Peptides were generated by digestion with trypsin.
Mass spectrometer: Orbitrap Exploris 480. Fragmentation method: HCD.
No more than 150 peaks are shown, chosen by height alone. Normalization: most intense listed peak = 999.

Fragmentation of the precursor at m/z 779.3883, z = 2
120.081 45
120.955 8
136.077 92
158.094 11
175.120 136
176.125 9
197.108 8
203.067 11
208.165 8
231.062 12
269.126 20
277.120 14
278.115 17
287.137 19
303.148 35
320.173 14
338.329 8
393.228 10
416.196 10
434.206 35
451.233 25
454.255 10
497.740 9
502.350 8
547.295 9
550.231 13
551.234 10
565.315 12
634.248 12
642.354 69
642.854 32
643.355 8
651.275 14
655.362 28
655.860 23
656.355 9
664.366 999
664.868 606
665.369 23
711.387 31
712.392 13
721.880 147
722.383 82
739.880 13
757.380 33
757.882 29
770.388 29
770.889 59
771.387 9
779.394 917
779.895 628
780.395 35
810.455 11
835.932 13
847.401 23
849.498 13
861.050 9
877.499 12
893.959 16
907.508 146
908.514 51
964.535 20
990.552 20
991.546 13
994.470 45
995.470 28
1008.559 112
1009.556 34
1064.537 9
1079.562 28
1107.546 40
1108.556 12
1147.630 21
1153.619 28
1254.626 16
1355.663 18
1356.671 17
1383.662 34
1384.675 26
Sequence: DDYRTPVFIFER - 0.99
Formula: C72H104N18O21
Calculated mass: 1556.7623 Da
Cleavages seen: 10 of 11
Measured neutral mass: 1556.762 Da
Order not shown by the fragments: Y3-R4
Assignments: {"664.366": "y10++", "779.394": "parent++", "779.895": "parent++ 13C", "664.868": "y10++ 13C", "721.880": "y11++", "907.508": "y7", "175.120": "y1", "1008.559": "y8", "136.077": "imm(Y)", "722.383": "y11++ 13C", "908.514": "y7 13C", "120.081": "imm(F)", "994.470": "b8", "1107.546": "b9", "434.206": "y3-NH3", "780.395": "parent++ 13C2", "1009.556": "y8 13C", "1383.662": "b11", "711.387": "y5", "770.388": "parent-H2O++", "995.470": "b8 13C", "655.362": "y10-H2O++", "1079.562": "a9", "1384.675": "b11 13C", "451.233": "y3", "655.860": "y10-H2O++ 13C", "847.401": "b7", "665.369": "y10++ 13C2", "1147.630": "y9-NH3", "990.552": "y8-H2O", "287.137": "y2-NH3", "1355.663": "a11", "1356.671": "a11 13C", "1254.626": "b10", "651.275": "b5", "277.120": "internal-FE", "320.173": "internal-YR", "550.231": "b4", "712.392": "y5 13C", "231.062": "b2", "634.248": "b5-NH3", "1108.556": "b9 13C", "203.067": "a2", "158.094": "y1-NH3", "810.455": "y6", "454.255": "y7++", "547.295": "y4-NH3", "176.125": "y1 13C", "656.355": "y10-H2O++ 13C2", "497.740": "b8++"}